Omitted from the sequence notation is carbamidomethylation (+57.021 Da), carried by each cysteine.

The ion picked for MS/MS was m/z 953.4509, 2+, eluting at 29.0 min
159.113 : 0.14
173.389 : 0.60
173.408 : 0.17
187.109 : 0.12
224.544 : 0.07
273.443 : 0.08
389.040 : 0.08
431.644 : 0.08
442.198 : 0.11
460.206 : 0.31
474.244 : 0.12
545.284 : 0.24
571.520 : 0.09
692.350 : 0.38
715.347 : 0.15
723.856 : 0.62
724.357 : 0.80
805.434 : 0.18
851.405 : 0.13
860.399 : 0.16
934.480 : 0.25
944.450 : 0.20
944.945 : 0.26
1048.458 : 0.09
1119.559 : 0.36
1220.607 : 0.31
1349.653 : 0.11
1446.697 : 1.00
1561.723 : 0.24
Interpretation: SVGTDPETGQEIFAQNGR (99%)
Elemental formula: C79H124N24O31
Calculated mass: 1904.8864 Da
Precursor mass error: +0.4 ppm
Cleavages seen: 11 of 17
Protein: DNA topoisomerase 1 (topA, A0A0D8FUM1)
Taxon: Ferrimicrobium acidiphilum
Precursor neutral mass: 1904.887 Da
Order taken from the database: S1-V2, G3-T4, G9-Q10, Q15-R18
Identified fragments:
a2+ 159.113
b2+ 187.109
b5-H2O+ 442.198
b5+ 460.206
y4+ 474.244
y5+ 545.284
y6+ 692.350
y13-NH3++ 715.347
y13++ 723.856
y13++ 13C 724.357
y7+ 805.434
y16-H2O++ 851.405
y16++ 860.399
y8+ 934.480
prec-H2O++ 944.450
prec-NH3++ 944.945
y10+ 1119.559
y11+ 1220.607
y12+ 1349.653
y13+ 1446.697
y14+ 1561.723

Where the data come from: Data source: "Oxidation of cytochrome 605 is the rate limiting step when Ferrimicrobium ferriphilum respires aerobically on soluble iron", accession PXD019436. Species of origin: Ferrimicrobium acidiphilum DSM 19497. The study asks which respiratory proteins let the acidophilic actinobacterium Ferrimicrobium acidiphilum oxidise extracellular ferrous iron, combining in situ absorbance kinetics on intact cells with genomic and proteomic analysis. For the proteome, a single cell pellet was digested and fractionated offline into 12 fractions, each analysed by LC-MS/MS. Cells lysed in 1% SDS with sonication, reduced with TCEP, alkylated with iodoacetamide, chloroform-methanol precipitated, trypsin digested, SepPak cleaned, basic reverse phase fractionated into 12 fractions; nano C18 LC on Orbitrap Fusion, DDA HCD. Experimental condition: run type: fraction series; strain: DSM 19497; material: cells; fraction: basic reverse phase fraction 05. Enzymatic digestion was performed using trypsin. MS2 spectra: HCD, acquired on Orbitrap Fusion.